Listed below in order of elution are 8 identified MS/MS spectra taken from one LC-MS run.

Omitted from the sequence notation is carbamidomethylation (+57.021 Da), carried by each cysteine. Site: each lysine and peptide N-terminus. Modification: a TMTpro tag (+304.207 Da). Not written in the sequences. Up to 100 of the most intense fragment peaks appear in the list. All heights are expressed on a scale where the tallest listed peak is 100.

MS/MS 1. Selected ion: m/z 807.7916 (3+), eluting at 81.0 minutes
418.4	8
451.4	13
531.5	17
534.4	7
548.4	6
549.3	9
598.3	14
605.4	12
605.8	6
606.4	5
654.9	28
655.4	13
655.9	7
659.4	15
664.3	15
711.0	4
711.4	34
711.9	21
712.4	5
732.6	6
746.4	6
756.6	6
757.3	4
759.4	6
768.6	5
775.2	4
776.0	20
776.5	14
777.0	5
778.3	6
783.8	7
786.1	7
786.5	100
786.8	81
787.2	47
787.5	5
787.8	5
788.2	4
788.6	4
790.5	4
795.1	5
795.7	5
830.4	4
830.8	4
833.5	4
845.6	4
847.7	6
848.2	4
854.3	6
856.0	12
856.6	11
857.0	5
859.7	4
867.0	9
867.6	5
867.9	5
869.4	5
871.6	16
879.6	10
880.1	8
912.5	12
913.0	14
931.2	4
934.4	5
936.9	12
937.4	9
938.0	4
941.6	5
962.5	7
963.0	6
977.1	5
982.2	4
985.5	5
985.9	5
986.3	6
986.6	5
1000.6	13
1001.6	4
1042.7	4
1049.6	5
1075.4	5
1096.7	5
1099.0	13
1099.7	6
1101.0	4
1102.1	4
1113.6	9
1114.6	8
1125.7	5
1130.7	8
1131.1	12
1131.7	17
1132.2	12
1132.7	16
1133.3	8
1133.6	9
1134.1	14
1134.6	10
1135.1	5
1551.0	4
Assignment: EDDKLVIECIM[+15.9949]K
Match confidence: confident, 99%
Error: +2.2 ppm; From protein: Fatty acid binding protein 4 (FABP4, F7GLY0)
Marked peaks:
m/z 451.4: y1
m/z 598.3: y2
m/z 711.4: y3
m/z 871.6: y4
m/z 1000.6: y5
m/z 1113.6: y6
m/z 879.6: y9++
m/z 936.9: y10++
m/z 549.3: b2
m/z 664.3: b3
m/z 1096.7: b4
m/z 605.4: b5++
m/z 655.4: b6++
m/z 711.9: b7++
m/z 1551.0: b8
m/z 776.0: b8++
m/z 856.0: b9++
m/z 912.5: b10++
m/z 1001.6: y5 iso1
m/z 1114.6: y6 iso1

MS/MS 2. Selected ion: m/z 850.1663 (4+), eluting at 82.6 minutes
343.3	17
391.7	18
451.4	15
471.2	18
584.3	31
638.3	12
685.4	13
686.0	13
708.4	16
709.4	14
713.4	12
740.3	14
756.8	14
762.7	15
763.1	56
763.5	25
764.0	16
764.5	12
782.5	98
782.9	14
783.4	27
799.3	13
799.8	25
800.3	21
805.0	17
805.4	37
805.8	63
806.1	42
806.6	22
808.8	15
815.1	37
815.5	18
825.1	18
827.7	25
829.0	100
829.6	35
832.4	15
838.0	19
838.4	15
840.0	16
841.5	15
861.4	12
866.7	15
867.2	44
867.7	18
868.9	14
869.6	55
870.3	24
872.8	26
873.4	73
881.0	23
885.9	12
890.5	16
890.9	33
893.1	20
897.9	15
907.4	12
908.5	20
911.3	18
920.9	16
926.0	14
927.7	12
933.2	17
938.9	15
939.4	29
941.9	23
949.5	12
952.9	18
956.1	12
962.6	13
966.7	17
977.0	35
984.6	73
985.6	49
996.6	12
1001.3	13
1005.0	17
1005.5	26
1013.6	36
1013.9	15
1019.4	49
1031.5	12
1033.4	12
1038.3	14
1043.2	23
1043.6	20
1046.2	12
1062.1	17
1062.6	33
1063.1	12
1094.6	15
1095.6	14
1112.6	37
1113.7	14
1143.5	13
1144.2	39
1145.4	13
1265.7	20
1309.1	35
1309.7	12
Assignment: FHLGEPEASTQFMTQNYQDSPTLQAPR
Match confidence: confident, 99%
Error: -0.3 ppm; From protein: Phosphatidylethanolamine binding protein 4 (PEBP4, F6S0N0)
Marked peaks:
m/z 343.3: y3
m/z 584.3: y5
m/z 685.4: y6
m/z 782.5: y7
m/z 869.6: y8
m/z 984.6: y9
m/z 1112.6: y10
m/z 825.1: b12++
m/z 890.9: b13++
m/z 1005.0: b15++
m/z 1062.1: b16++
m/z 1143.5: b17++
m/z 1113.7: y10 iso1

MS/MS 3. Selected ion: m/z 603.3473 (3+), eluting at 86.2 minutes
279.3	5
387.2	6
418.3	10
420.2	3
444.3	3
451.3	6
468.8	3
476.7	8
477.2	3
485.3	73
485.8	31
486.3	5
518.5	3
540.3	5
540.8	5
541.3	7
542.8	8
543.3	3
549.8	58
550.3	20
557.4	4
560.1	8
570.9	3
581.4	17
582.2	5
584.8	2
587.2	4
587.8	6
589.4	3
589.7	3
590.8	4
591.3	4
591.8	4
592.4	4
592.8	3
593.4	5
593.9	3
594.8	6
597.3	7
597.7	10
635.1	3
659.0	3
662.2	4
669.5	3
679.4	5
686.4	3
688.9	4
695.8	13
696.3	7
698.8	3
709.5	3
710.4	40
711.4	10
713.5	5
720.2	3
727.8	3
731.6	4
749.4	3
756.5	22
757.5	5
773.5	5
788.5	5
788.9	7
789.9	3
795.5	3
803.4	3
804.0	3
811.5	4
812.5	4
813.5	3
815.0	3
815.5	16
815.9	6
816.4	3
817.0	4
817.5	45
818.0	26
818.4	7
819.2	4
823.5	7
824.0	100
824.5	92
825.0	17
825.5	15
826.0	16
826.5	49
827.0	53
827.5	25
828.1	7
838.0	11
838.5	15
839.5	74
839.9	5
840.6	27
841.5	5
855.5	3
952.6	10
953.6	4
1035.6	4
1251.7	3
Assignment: LYEEPVSELLRR
Match confidence: confident, 99%
Error: +2.0 ppm
Marked peaks:
m/z 444.3: y3
m/z 557.4: y4
m/z 686.4: y5
m/z 773.5: y6
m/z 485.3: y8++
m/z 549.8: y9++
m/z 695.8: y11++
m/z 418.3: b1
m/z 581.4: b2
m/z 710.4: b3
m/z 839.5: b4
m/z 1035.6: b6
m/z 1251.7: b8
m/z 817.5: b11++
m/z 756.5: y6-NH3
m/z 952.6: y8-NH3
m/z 597.7: p-H2O+++
m/z 711.4: b3 iso1
m/z 757.5: y6-NH3 iso1
m/z 953.6: y8-NH3 iso1

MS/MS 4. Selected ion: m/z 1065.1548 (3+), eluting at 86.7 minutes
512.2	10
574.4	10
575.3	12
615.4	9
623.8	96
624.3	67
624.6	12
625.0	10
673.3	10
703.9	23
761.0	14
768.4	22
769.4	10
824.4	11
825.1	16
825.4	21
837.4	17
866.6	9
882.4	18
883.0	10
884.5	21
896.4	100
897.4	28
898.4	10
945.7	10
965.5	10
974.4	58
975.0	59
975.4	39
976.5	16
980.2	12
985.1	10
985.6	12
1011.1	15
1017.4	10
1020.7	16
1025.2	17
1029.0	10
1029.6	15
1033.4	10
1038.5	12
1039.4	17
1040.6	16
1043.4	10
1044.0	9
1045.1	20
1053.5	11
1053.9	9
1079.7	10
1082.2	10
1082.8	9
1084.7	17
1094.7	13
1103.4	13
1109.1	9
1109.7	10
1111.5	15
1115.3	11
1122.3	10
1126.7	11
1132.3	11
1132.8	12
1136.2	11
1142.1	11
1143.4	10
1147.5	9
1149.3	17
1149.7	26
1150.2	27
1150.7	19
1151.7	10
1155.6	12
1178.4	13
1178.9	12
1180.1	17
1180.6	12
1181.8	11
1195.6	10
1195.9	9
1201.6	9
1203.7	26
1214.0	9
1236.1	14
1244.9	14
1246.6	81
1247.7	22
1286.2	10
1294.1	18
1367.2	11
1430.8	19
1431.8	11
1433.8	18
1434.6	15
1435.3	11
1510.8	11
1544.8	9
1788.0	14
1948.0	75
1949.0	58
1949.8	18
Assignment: GLVYM[+15.9949]SICGENENCPPGVGACFGQTR
Match confidence: confident, 99%
Error: +0.1 ppm
Marked peaks:
m/z 768.4: y6
m/z 896.4: y8
m/z 575.3: y11++
m/z 1246.6: y12
m/z 623.8: y12++
m/z 703.9: y13++
m/z 761.0: y14++
m/z 825.4: y15++
m/z 882.4: y16++
m/z 1155.6: y21++
m/z 574.4: b3
m/z 884.5: b5
m/z 1084.7: b7
m/z 1430.8: b10
m/z 1544.8: b11
m/z 1948.0: b14
m/z 974.4: b14++
m/z 1367.2: b22++
m/z 965.5: b14-H2O++
m/z 1149.7: y11 or b18++
m/z 769.4: y6 iso1
m/z 897.4: y8 iso1
m/z 1247.7: y12 iso1
m/z 1431.8: b10 iso1
m/z 1949.0: b14 iso1

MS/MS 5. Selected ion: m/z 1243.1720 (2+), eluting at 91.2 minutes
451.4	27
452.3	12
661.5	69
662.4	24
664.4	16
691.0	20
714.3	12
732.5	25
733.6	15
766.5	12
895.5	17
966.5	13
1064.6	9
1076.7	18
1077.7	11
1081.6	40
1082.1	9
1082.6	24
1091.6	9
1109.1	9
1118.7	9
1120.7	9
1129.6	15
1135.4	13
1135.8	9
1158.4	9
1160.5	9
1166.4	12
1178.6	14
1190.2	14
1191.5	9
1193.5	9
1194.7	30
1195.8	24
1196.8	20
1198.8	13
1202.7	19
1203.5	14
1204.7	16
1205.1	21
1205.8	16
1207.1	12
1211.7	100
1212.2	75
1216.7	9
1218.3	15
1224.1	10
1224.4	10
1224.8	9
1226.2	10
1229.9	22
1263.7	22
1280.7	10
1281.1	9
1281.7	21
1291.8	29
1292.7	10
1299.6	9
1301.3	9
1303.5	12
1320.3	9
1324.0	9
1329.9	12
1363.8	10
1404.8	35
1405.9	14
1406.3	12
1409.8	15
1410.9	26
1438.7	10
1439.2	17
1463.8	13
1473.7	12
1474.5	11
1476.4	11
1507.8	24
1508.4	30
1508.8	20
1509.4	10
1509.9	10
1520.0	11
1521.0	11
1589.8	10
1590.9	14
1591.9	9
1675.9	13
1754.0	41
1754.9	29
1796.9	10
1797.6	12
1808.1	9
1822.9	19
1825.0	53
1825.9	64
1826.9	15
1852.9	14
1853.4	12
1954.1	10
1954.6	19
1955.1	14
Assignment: IFSNEADLSGASQEAPLK
Match confidence: confident, 99%
Error: -2.5 ppm; From protein: Alpha-1-antitrypsin (LOC701220, A0A5F8ANV5)
Marked peaks:
m/z 451.4: y1
m/z 661.5: y3
m/z 732.5: y4
m/z 1076.7: y7
m/z 1204.7: y9
m/z 1291.8: y10
m/z 1404.8: y11
m/z 1520.0: y12
m/z 1590.9: y13
m/z 766.5: b4
m/z 895.5: b5
m/z 966.5: b6
m/z 1081.6: b7
m/z 1194.7: b8
m/z 1281.7: b9
m/z 1409.8: b11
m/z 1754.0: b14
m/z 1825.0: b15
m/z 1064.6: b7-NH3
m/z 1263.7: b9-H2O
m/z 662.4: y3 iso1
m/z 733.6: y4 iso1
m/z 1077.7: y7 iso1
m/z 1195.8: b8 iso1
m/z 1292.7: y10 iso1
m/z 1405.9: y11 iso1
m/z 1521.0: y12 iso1
m/z 1591.9: y13 iso1
m/z 1754.9: b14 iso1
m/z 1825.9: b15 iso1

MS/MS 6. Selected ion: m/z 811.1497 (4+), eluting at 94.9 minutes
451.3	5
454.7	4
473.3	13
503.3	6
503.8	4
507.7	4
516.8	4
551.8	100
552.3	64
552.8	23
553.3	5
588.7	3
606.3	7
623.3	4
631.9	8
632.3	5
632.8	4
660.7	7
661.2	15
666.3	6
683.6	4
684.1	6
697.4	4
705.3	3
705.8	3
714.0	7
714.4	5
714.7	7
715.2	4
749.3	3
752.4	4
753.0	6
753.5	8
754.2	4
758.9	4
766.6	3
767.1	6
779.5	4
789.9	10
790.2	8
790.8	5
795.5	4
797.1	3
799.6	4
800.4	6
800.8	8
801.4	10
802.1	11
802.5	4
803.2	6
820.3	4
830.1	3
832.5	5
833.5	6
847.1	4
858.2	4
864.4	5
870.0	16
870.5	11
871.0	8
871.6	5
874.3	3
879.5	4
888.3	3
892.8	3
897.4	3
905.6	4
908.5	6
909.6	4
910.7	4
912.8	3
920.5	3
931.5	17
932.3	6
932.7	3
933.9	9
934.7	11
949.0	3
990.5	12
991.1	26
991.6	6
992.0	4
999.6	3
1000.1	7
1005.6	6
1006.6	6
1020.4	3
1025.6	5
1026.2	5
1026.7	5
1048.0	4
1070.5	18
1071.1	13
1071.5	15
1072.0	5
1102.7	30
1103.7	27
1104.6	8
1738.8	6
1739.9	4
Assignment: WDPEVTCSM[+15.9949]AQIQLCPPPPQIPNSR
Match confidence: fairly confident, 90%
Error: +0.2 ppm; From protein: Complement factor H (CFH, H9H3P6)
Marked peaks:
m/z 473.3: y4
m/z 714.4: y6
m/z 1005.6: y9
m/z 1102.7: y10
m/z 551.8: y10++
m/z 752.4: y13++
m/z 1025.6: y18++
m/z 606.3: b2
m/z 832.5: b4
m/z 931.5: b5
m/z 1738.8: b12
m/z 870.0: b12++
m/z 933.9: b13++
m/z 990.5: b14++
m/z 1070.5: b15++
m/z 1739.9: b12 iso1

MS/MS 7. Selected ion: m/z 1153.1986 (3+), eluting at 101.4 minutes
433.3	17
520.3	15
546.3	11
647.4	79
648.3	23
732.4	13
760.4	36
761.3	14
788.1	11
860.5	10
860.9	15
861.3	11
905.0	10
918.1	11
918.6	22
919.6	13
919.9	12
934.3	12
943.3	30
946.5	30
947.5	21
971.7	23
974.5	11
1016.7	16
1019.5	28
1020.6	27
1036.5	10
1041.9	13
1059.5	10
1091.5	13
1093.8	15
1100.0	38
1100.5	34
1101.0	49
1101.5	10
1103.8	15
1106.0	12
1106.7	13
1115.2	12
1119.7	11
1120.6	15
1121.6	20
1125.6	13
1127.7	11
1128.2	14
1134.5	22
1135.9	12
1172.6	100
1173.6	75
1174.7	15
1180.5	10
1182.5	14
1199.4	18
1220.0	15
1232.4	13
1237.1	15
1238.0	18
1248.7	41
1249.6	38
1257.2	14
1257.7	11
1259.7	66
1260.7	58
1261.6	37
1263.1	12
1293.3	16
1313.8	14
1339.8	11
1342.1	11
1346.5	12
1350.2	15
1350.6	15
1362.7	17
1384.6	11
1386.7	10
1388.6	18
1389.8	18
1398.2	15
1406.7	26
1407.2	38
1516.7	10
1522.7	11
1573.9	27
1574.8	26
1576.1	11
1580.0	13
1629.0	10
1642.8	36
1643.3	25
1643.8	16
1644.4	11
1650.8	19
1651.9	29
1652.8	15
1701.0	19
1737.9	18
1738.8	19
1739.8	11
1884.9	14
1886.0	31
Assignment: QSPDWTTQNCQSFGQESPEWITQGWR
Match confidence: confident, 99%
Error: -0.4 ppm; From protein: Membrane spanning 4-domains A14 (MS4A14, F6Q9P2)
Marked peaks:
m/z 546.3: y4
m/z 647.4: y5
m/z 760.4: y6
m/z 946.5: y7
m/z 1172.6: y9
m/z 1259.7: y10
m/z 1388.6: y11
m/z 1516.7: y12
m/z 1573.9: y13
m/z 860.9: y14++
m/z 433.3: b1
m/z 520.3: b2
m/z 732.4: b4
m/z 918.6: b5
m/z 1019.5: b6
m/z 1120.6: b7
m/z 1248.7: b8
m/z 1362.7: b9
m/z 1522.7: b10
m/z 1650.8: b11
m/z 1737.9: b12
m/z 1884.9: b13
m/z 971.7: b14++
m/z 1100.0: b16++
m/z 648.3: y5 iso1
m/z 761.3: y6 iso1
m/z 919.6: b5 iso1
m/z 947.5: y7 iso1
m/z 1173.6: y9 iso1
m/z 1249.6: b8 iso1
m/z 1260.7: y10 iso1
m/z 1389.8: y11 iso1
m/z 1574.8: y13 iso1
m/z 1738.8: b12 iso1

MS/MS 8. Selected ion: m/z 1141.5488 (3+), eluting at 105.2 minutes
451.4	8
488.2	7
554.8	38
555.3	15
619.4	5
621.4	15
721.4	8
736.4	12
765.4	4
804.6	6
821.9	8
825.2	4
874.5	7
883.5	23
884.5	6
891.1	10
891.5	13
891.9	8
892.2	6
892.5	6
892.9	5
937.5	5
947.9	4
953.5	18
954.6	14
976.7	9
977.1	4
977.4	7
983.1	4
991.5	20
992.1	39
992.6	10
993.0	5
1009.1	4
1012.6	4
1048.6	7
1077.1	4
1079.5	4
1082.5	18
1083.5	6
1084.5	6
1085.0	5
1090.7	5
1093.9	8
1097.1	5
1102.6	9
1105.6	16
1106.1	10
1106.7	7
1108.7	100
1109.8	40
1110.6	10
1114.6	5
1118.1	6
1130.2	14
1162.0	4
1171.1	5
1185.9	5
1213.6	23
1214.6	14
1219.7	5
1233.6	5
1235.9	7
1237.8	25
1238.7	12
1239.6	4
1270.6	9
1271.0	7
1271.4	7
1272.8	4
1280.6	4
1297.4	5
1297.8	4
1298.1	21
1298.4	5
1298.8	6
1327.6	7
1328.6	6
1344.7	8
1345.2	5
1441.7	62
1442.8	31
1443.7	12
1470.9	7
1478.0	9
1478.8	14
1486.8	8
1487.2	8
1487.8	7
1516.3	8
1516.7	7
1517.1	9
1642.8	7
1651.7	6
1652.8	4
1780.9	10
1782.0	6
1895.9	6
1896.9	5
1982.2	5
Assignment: NM[+15.9949]NCIEMGGNPLENSGFEPGAFDGLK
Match confidence: confident, 98%
Error: +0.2 ppm
Marked peaks:
m/z 451.4: y1
m/z 621.4: y3
m/z 736.4: y4
m/z 883.5: y5
m/z 954.6: y6
m/z 1108.7: y8
m/z 554.8: y8++
m/z 1237.8: y9
m/z 619.4: y9++
m/z 1642.8: y13
m/z 821.9: y13++
m/z 1982.2: y16
m/z 1048.6: y17++
m/z 1077.1: y18++
m/z 1105.6: y19++
m/z 1171.1: y20++
m/z 953.5: b5
m/z 1082.5: b6
m/z 1213.6: b7
m/z 1270.6: b8
m/z 1327.6: b9
m/z 1441.7: b10
m/z 1651.7: b12
m/z 1780.9: b13
m/z 891.1: b13++
m/z 947.9: b14++
m/z 1486.8: b25++
m/z 1090.7: y8-H2O
m/z 1219.7: y9-H2O
m/z 1478.0: b25-H2O++
m/z 991.5: y16++ or b15++
m/z 884.5: y5 iso1
m/z 1083.5: b6 iso1
m/z 1109.8: y8 iso1
m/z 1214.6: b7 iso1
m/z 1238.7: y9 iso1
m/z 1328.6: b9 iso1
m/z 1442.8: b10 iso1
m/z 1652.8: b12 iso1
m/z 1782.0: b13 iso1

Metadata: This sample is of Macaca mulatta origin. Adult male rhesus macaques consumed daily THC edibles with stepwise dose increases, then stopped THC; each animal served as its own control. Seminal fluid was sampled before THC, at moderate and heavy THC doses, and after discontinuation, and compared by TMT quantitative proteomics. The proteins were cleaved with trypsin. Tandem mass spectra were obtained on Orbitrap Fusion. Low-resolution MS/MS; allow 0.5 m/z on fragment masses.